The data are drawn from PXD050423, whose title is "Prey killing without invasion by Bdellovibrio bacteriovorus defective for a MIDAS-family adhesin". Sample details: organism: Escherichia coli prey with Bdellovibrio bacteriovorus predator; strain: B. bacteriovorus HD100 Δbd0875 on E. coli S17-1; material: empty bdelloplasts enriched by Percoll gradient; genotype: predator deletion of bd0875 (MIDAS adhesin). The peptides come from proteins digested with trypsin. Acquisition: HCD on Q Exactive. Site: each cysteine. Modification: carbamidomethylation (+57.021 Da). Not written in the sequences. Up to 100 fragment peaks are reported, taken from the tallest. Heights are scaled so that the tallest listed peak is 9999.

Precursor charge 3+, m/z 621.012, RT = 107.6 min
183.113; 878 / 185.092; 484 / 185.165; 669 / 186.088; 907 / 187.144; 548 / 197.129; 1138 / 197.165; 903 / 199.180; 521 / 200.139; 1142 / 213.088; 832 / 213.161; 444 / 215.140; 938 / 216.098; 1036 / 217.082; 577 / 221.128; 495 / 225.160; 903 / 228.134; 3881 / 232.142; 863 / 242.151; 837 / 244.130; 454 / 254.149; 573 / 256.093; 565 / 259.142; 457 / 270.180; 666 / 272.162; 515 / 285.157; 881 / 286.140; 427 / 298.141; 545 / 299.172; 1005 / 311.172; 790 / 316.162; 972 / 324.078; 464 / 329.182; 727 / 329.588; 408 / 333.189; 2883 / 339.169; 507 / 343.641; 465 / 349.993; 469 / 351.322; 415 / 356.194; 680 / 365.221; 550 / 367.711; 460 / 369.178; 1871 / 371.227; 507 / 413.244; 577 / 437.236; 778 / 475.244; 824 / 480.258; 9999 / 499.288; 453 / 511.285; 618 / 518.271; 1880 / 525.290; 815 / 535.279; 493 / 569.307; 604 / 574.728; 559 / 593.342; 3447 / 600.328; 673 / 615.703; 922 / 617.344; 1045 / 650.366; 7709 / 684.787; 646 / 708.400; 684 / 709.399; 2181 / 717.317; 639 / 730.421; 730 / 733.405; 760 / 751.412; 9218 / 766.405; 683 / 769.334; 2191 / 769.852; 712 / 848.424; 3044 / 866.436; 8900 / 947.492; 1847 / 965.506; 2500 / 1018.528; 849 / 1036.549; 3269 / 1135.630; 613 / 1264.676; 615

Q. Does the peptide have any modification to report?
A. Negative.

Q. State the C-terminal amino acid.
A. R (arginine).

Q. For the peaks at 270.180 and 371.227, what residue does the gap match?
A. The residue matching the gap of 101.047 is threonine (T), residue mass 101.048.

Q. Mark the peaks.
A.
185.165 internal VL-CO
187.144 internal LT-CO
197.129 internal LT-H2O
200.139 internal NL-CO
213.161 internal VL
215.140 internal LT
216.098 internal TN
217.082 internal DT
228.134 internal NL
232.142 y2
242.151 internal LGA
254.149 internal TGI-H2O
270.180 b3
272.162 internal TGI
285.157 internal NLG
286.140 internal AVD
299.172 internal GAVA
311.172 internal LTN-H2O
316.162 y3-NH3
329.182 internal LTN
333.189 y3
356.194 internal NLGA
371.227 b4
480.258 y4
593.342 y5
650.366 y6
708.400 b8-H2O
709.399 b8-NH3
733.405 y7-H2O
751.412 y7
848.424 y8-H2O
866.436 y8
947.492 y9-H2O
965.506 y9
1018.528 y10-H2O
1036.549 y10
1135.630 y11

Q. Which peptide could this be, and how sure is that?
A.
1. GVLTNLGAVAVDTGIFTGR, almost certain

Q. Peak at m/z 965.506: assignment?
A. That's y9 at m/z 965.506, in other words the last 9 residues (VDTGIFTGR), charge 1+.

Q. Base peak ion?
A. The peak at m/z 480.258 belongs to y4, i.e. the last 4 residues (FTGR), charge 1+.

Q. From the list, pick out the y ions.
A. y2, y3, y4, y5, y6, y7, y8, y9, y10 and y11.

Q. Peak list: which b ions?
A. b3 and b4.